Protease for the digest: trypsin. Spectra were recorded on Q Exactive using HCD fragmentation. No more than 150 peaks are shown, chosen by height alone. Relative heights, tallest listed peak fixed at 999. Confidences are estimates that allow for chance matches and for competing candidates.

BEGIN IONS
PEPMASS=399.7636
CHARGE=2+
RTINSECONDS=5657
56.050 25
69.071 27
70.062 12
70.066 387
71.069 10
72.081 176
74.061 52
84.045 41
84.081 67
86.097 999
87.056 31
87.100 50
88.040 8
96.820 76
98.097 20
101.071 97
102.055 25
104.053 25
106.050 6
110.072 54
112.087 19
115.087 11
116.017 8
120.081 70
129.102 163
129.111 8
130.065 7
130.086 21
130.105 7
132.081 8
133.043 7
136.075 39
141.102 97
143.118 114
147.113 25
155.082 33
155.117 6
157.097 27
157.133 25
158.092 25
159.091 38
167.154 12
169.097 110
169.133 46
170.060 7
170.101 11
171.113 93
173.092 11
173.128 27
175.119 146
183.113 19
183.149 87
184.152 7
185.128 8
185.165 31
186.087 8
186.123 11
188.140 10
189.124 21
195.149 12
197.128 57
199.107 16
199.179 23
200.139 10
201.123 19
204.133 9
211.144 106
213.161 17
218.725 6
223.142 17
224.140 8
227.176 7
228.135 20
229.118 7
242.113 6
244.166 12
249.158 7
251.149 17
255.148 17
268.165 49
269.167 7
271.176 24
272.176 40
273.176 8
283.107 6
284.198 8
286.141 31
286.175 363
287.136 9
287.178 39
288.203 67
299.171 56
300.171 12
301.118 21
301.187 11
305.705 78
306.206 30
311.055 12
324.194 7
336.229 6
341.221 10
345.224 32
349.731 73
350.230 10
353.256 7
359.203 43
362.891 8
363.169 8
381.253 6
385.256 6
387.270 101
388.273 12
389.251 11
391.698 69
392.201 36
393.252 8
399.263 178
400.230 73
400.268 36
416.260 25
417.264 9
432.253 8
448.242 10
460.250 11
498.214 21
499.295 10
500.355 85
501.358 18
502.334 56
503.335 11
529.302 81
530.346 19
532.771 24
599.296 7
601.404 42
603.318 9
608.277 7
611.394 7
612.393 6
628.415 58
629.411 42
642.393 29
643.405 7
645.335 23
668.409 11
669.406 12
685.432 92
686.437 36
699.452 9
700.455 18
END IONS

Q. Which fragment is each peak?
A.
immonium V 72.081
immonium Q-NH3 84.045
immonium L/I 86.097
immonium L/I iso1 87.100
immonium Q 101.071
immonium R-NH3 112.087
a(2) 143.118
y(1)-NH3 158.092
b(2) 171.113
y(1) 175.119
a(3) 271.176
y(2) 288.203
b(3) 299.171
b(3) iso1 300.171
int(QIV) 341.221
y(3) 387.270
y(3) iso1 388.273
y(4) 500.355
y(4) iso1 501.358
y(5) 628.415
y(6)-NH3 668.409
y(6) 685.432
y(6) iso1 686.437

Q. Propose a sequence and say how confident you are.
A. LGQIVLR [confident, 99%]

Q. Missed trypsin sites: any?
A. Missed sites: 0.